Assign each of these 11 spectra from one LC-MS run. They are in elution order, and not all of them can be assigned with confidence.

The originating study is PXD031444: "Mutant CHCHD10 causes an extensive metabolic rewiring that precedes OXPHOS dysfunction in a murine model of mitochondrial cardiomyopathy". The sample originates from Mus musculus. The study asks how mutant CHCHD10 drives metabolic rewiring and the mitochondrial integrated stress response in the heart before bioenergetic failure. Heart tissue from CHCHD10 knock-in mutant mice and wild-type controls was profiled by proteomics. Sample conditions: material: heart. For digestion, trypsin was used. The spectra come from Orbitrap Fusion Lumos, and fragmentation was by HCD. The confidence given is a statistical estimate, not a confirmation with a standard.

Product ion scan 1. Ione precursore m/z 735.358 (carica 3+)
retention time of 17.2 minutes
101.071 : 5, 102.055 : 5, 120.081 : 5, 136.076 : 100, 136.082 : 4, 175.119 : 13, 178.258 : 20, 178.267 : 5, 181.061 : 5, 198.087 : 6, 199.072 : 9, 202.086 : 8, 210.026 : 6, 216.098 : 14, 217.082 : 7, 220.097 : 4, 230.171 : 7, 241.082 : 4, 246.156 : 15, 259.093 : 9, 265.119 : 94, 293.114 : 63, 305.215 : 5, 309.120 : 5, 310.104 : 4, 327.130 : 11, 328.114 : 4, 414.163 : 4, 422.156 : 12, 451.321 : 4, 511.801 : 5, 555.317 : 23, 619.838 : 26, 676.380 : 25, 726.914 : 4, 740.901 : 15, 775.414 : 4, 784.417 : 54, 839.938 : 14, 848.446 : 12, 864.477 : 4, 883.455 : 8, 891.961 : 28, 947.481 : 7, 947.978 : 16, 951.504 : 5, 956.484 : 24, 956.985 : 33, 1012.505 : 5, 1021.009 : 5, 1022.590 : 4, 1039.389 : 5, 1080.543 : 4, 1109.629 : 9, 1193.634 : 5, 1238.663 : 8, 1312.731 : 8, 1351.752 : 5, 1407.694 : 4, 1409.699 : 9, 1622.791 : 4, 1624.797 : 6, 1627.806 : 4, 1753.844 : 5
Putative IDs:
  YEESQSELESSQK[TMTpro]EAR (prob. 0.99)
Mods: a TMTpro tag on K13
What each peak is: {"y_1": 175.119, "y_2": 246.156, "y_6": 1022.590, "y_6 2+": 511.801, "y_7": 1109.629, "y_7 2+": 555.317, "y_8": 1238.663, "y_8 2+": 619.838, "y_9": 1351.752, "y_9 2+": 676.380, "y_10 2+": 740.901, "y_11 2+": 784.417, "y_12 2+": 848.446, "y_13 2+": 891.961, "y_14 2+": 956.484, "y_15 2+": 1021.009, "b_2": 293.114, "b_3": 422.156, "y_11-H2O 2+": 775.414, "y_12-NH3 2+": 839.938, "y_13-NH3 2+": 883.455, "y_14-H2O 2+": 947.481, "y_14-NH3 2+": 947.978, "a_2": 265.119, "internal SQ-H2O": 198.087, "internal ES-H2O": 199.072, "internal SQ": 216.098, "internal ES": 217.082, "internal EE-H2O": 241.082, "internal EE": 259.093, "imm Q": 101.071, "imm E": 102.055, "imm Y": 136.076, "cleaved tag": 305.215, "y_14 2+ M+1": 956.985}

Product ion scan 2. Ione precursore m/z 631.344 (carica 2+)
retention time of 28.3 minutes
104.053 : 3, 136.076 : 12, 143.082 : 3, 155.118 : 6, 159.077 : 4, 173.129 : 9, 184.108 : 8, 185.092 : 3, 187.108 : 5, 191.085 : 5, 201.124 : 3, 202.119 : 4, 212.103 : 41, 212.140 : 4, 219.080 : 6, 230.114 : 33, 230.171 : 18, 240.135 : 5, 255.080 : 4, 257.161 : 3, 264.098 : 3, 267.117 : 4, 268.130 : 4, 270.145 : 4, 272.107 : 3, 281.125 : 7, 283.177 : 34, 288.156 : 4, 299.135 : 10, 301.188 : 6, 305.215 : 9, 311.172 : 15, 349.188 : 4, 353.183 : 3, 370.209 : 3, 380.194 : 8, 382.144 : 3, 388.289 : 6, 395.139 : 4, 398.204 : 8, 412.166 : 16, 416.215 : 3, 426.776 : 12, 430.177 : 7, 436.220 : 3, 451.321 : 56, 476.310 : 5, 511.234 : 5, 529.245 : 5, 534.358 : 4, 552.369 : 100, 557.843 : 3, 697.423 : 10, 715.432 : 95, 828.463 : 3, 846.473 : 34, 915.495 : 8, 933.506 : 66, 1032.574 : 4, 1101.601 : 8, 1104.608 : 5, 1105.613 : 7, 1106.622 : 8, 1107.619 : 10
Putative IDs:
  AGTVSMYTK[TMTpro] (prob. 0.99)
Mods: a TMTpro tag on K9
Protein's organism: Mus musculus
What each peak is: {"y_1": 451.321, "y_2": 552.369, "y_3": 715.432, "y_4": 846.473, "y_5": 933.506, "y_6": 1032.574, "b_3": 230.114, "b_5": 416.215, "y_2-H2O": 534.358, "y_3-H2O": 697.423, "y_4-H2O": 828.463, "y_5-H2O": 915.495, "b_3-H2O": 212.103, "b_4-H2O": 311.172, "b_5-H2O": 398.204, "b_6-H2O": 529.245, "a_3": 202.119, "internal GT": 159.077, "internal TV-CO": 173.129, "internal VS": 187.108, "internal SM-CO": 191.085, "internal TV": 201.124, "internal SM": 219.080, "internal TVS-H2O": 270.145, "internal TVS": 288.156, "internal SMY": 382.144, "imm M": 104.053, "imm Y": 136.076, "cleaved tag": 305.215}

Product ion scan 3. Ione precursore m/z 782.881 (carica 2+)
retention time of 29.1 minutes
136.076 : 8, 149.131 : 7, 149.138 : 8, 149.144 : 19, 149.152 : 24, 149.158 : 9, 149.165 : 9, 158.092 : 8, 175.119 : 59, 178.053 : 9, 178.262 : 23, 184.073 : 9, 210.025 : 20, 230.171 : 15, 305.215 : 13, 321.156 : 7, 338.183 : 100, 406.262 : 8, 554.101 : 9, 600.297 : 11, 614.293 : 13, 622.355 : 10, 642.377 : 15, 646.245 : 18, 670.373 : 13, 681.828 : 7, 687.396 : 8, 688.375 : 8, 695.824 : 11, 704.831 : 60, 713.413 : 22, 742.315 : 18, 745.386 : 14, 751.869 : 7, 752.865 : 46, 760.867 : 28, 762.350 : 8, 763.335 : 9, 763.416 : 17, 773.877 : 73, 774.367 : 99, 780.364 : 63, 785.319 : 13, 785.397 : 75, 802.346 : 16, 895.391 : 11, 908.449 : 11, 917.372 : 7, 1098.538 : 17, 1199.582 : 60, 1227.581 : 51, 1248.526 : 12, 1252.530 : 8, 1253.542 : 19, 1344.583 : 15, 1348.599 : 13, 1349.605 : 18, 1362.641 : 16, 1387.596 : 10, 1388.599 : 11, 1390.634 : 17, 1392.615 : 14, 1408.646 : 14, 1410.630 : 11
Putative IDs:
  [TMTpro]-TLEDQANEYR with a sodium ion in place of a proton (+21.982 Da); the site is not settled (prob. 0.90)
Protein's organism: Mus musculus
What each peak is: {"y_1": 175.119, "y_2": 338.183, "y_6": 780.364, "y_7": 895.391, "b_1": 406.262, "b_3": 670.373, "b_4": 785.397, "b_7": 1098.538, "b_8": 1227.581, "b_9": 1390.634, "y_1-NH3": 158.092, "y_2-NH3": 321.156, "y_6-H2O": 762.350, "y_6-NH3": 763.335, "a_3": 642.377, "a_8": 1199.582, "a_9": 1362.641, "p-H2O 2+": 773.877, "p-NH3 2+": 774.367, "imm Y": 136.076, "cleaved tag": 305.215}

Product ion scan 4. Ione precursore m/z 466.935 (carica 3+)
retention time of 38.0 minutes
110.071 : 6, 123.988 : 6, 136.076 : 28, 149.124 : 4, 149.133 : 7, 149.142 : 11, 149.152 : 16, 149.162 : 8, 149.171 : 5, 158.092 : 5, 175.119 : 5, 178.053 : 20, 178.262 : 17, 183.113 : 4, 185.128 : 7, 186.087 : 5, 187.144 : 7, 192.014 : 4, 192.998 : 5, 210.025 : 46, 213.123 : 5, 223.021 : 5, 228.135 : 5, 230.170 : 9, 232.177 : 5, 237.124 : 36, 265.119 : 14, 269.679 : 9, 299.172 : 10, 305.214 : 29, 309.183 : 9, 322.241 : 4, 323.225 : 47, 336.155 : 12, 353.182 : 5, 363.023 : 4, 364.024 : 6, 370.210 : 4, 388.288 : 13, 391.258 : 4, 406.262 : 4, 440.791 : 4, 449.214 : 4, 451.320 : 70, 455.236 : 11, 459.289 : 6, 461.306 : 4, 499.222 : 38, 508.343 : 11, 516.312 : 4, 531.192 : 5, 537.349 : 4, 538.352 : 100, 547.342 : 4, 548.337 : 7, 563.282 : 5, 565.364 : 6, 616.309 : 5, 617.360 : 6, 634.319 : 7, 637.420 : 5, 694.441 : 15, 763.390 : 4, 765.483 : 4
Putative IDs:
  TYALNAAGVSK[TMTpro] (prob. 0.99)
Mods: a TMTpro tag on K11
Protein's organism: Mus musculus
What each peak is: {"y_1": 451.320, "y_2": 538.352, "y_2 2+": 269.679, "y_3": 637.420, "y_4": 694.441, "y_5": 765.483, "b_2": 265.119, "b_3": 336.155, "b_5": 563.282, "b_6": 634.319, "b_6-H2O": 616.309, "a_2": 237.124, "internal AGV": 228.135, "internal ALN": 299.172, "internal ALNA": 370.210, "imm Y": 136.076, "cleaved tag": 305.214}

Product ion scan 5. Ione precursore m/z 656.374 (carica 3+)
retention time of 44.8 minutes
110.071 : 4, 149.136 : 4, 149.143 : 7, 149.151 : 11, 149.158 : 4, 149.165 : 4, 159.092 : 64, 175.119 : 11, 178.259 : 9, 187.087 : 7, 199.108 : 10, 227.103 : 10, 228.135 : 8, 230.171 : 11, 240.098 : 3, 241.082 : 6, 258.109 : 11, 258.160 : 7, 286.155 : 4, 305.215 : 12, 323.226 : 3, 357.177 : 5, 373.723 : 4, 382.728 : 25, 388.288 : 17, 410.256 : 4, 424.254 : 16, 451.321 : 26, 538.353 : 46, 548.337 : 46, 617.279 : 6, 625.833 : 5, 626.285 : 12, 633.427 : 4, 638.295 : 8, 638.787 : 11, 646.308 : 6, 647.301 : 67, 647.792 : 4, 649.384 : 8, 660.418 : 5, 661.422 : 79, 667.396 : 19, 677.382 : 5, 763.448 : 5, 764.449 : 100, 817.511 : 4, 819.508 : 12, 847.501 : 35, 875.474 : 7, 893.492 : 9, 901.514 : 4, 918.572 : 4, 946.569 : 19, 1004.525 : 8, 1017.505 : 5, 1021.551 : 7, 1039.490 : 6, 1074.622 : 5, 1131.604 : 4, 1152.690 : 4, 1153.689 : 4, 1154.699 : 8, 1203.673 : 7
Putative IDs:
  K[TMTpro]DIWVQEPESK[TMTpro] (prob. 0.98)
Mods: a TMTpro tag on K1 and a TMTpro tag on K11
Protein's organism: Mus musculus
What each peak is: {"y_1": 451.321, "y_2": 538.353, "y_3": 667.396, "y_4": 764.449, "y_4 2+": 382.728, "y_5": 893.492, "y_6": 1021.551, "b_2": 548.337, "b_3": 661.422, "b_4": 847.501, "b_4 2+": 424.254, "b_5": 946.569, "b_6": 1074.622, "b_7": 1203.673, "y_3-H2O": 649.384, "y_4-H2O 2+": 373.723, "y_5-H2O": 875.474, "y_6-NH3": 1004.525, "a_3": 633.427, "a_4": 819.508, "a_5": 918.572, "internal EP-CO": 199.108, "internal EP": 227.103, "internal VQ": 228.135, "internal QE-H2O": 240.098, "internal QE": 258.109, "internal WV-CO": 258.160, "internal WV": 286.155, "internal VQE": 357.177, "imm W": 159.092, "cleaved tag": 305.215}

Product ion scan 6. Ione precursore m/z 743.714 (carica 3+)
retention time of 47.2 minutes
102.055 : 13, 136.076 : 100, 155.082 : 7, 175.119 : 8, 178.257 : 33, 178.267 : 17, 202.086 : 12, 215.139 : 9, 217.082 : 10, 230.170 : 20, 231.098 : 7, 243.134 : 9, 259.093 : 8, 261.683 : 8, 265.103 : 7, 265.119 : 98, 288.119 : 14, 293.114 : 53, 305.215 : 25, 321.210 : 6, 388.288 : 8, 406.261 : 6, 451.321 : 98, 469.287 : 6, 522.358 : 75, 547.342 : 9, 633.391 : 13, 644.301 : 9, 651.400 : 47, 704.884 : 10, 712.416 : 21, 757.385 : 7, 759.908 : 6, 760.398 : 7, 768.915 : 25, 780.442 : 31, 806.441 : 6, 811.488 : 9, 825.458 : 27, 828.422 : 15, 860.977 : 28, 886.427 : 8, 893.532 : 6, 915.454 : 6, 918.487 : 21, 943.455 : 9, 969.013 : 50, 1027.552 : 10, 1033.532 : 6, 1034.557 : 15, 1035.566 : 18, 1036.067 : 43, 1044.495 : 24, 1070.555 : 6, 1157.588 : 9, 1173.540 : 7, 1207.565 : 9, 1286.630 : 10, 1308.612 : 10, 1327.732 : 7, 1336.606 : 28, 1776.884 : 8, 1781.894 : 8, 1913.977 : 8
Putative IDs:
  YETDAIQRTEELEEAK[TMTpro] (prob. 0.99)
Mods: a TMTpro tag on K16
What each peak is: {"y_1": 451.321, "y_2": 522.358, "y_2 2+": 261.683, "y_3": 651.400, "y_4": 780.442, "y_5": 893.532, "y_9 2+": 704.884, "y_10 2+": 768.915, "y_11 2+": 825.458, "y_12 2+": 860.977, "y_13 2+": 918.487, "y_14 2+": 969.013, "y_15 2+": 1033.532, "b_2": 293.114, "b_10": 1207.565, "b_11": 1336.606, "y_3-H2O": 633.391, "y_10-H2O 2+": 759.908, "y_10-NH3 2+": 760.398, "a_2": 265.119, "a_11": 1308.612, "internal EL-CO": 215.139, "internal TD": 217.082, "internal ET": 231.098, "internal EL": 243.134, "internal EE": 259.093, "internal TDA": 288.119, "internal AIQR": 469.287, "imm E": 102.055, "imm Y": 136.076, "cleaved tag": 305.215}

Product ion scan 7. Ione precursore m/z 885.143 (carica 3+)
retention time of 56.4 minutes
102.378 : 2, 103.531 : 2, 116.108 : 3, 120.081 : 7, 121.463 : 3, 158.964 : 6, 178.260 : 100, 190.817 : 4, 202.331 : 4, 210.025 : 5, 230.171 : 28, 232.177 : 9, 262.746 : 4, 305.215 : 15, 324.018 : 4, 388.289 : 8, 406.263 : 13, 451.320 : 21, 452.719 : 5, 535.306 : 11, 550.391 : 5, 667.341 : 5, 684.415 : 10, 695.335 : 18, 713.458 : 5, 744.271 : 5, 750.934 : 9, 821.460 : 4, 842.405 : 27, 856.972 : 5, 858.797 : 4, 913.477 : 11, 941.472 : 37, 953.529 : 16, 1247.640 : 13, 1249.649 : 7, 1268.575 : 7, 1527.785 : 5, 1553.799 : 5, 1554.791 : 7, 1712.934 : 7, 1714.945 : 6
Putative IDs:
  [TMTpro]-TEC[Carbamidomethyl]FVPDDK[TMTpro]E[Dehydrated]EYVK[TMTpro] (prob. 0.45)
  [TMTpro]-TEC[Carbamidomethyl]FVPDDK[TMTpro]EE[Dehydrated]YVK[TMTpro] (prob. 0.45)
Same sequence; the site is what is uncertain.
Protein's organism: Mus musculus
What each peak is (best match): {"y_1": 451.320, "y_2": 550.391, "y_3": 713.458, "y_5": 953.529, "y_7 2+": 750.934, "y_9": 1712.934, "y_9 2+": 856.972, "b_1": 406.263, "b_2": 535.306, "b_3": 695.335, "b_4": 842.405, "b_5": 941.472, "b_8": 1268.575, "y_6-H2O 2+": 684.415, "a_3": 667.341, "a_5": 913.477, "imm F": 120.081, "cleaved tag": 305.215}

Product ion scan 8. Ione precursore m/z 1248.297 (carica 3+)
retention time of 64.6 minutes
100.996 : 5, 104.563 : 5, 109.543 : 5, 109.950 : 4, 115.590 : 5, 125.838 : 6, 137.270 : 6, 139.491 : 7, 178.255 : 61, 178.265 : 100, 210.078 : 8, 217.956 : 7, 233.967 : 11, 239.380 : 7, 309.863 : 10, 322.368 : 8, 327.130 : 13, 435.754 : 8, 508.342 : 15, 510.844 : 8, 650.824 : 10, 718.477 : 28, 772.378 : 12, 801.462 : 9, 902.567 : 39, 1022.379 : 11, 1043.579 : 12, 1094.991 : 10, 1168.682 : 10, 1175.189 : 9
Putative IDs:
  [TMTpro]-RPQDELPC[Carbamidomethyl]NEYSQPGGDGSYVSVPSPLGK[TMTpro] with an M+1 precursor (prob. 0.90)
Mods: a TMTpro tag on the N-terminus, carbamidomethylation on C8 and a TMTpro tag on K29
Protein's organism: Mus musculus
What each peak is: {"y_2": 508.342, "y_4": 718.477, "y_6": 902.567, "b_4": 801.462, "b_6": 1043.579, "b_10 2+": 772.378, "internal PGGD": 327.130}

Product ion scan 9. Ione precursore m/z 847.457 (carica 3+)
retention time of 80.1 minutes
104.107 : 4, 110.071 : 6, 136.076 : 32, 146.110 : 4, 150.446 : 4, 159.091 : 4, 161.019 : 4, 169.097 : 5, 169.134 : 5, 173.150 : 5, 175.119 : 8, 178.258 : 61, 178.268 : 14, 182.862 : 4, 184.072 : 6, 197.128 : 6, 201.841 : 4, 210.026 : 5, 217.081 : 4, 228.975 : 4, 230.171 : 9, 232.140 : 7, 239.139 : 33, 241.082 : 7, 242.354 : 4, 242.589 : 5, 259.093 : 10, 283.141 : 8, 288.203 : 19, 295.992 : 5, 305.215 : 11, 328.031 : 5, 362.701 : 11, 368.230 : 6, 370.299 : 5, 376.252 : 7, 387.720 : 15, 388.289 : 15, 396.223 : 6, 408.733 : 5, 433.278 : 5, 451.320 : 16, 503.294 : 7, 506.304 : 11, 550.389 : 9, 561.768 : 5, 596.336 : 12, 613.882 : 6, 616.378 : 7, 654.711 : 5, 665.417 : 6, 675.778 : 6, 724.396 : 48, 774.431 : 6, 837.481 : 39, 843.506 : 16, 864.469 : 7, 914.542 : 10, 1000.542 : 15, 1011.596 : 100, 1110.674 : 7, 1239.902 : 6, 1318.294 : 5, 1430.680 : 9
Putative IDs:
  [TMTpro]-AGYQLYGDEEVPAGGIITGIGR (prob. 0.90)
Mods: a TMTpro tag on the N-terminus
Protein's organism: Mus musculus
What each peak is: {"y_1": 175.119, "y_2": 232.140, "y_5": 503.294, "y_6": 616.378, "y_9": 843.506, "y_10": 914.542, "y_11": 1011.596, "y_11 2+": 506.304, "y_12": 1110.674, "b_1": 376.252, "b_2": 433.278, "b_3": 596.336, "b_4": 724.396, "b_5": 837.481, "b_6": 1000.542, "b_10": 1430.680, "internal PA": 169.097, "internal VP-CO": 169.134, "internal VP": 197.128, "internal EE-H2O": 241.082, "internal EE": 259.093, "internal PAGG": 283.141, "internal PAGGI": 396.223, "imm Y": 136.076, "cleaved tag": 305.215}

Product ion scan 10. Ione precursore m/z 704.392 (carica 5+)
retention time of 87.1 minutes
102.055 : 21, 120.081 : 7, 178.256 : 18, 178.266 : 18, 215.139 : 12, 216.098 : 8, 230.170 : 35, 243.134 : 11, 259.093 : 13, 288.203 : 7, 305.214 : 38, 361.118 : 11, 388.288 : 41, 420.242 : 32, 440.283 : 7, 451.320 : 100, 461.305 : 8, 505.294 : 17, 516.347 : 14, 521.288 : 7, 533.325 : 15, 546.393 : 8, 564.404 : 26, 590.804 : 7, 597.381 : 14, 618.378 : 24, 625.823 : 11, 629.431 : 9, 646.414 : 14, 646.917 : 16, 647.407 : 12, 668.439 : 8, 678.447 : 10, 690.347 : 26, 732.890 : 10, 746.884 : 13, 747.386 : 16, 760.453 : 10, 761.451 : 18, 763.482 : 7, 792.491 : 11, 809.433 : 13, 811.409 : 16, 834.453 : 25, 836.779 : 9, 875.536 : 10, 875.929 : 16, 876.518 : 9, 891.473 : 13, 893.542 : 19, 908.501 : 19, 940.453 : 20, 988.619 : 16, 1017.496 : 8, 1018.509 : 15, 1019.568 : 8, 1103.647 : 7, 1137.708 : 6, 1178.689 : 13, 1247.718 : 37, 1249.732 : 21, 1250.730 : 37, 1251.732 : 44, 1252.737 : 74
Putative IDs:
  AELSEGK[TMTpro]C[Carbamidomethyl]AELEEELK[TMTpro]TVTNNLK[TMTpro] (prob. 0.99)
Mods: a TMTpro tag on K7, carbamidomethylation on C8, a TMTpro tag on K16 and a TMTpro tag on K23
Protein's organism: Mus musculus
What each peak is: {"y_1": 451.320, "y_2": 564.404, "y_3": 678.447, "y_4": 792.491, "y_5": 893.542, "y_8 2+": 763.482, "b_7": 1019.568, "b_9 2+": 625.823, "b_10 2+": 690.347, "b_11 2+": 746.884, "b_12 2+": 811.409, "b_13 2+": 875.929, "b_14 2+": 940.453, "y_2-H2O": 546.393, "y_5-H2O": 875.536, "y_5-NH3": 876.518, "internal C[Carbamidomethyl]AE": 361.118, "imm E": 102.055, "cleaved tag": 305.214, "b_11 2+ M+1": 747.386}

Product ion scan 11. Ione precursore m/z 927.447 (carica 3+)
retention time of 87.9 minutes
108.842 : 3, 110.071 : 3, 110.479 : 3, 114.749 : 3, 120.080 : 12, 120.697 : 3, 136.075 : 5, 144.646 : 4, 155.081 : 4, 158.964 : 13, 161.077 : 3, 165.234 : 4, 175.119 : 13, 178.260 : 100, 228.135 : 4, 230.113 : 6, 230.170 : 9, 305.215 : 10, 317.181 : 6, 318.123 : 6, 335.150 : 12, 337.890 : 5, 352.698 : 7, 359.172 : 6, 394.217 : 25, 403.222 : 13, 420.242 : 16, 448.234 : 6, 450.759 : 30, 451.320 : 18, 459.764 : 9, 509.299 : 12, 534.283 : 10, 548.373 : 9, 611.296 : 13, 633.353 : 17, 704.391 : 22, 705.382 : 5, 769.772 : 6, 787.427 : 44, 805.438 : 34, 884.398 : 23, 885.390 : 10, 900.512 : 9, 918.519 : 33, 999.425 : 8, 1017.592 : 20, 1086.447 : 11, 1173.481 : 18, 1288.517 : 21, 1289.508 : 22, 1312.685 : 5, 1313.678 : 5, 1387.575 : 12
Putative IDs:
  [TMTpro]-N[Deamidated]NVATLVFTQVDSSDSGEYIC[Carbamidomethyl]R (prob. 0.85)
Mods: a TMTpro tag on the N-terminus, deamidation on N1 and carbamidomethylation on C21
Protein's organism: Mus musculus
What each peak is: {"y_1": 175.119, "y_2": 335.150, "y_3": 448.234, "y_4": 611.296, "y_7": 884.398, "y_8": 999.425, "y_9": 1086.447, "y_10": 1173.481, "y_11": 1288.517, "y_12": 1387.575, "b_1": 420.242, "b_2": 534.283, "b_3": 633.353, "b_4": 704.391, "b_5": 805.438, "b_6": 918.519, "b_7": 1017.592, "y_2-NH3": 318.123, "b_5-H2O": 787.427, "b_6-H2O": 900.512, "internal QV": 228.135, "internal TQ": 230.113, "imm F": 120.080, "imm Y": 136.075, "cleaved tag": 305.215}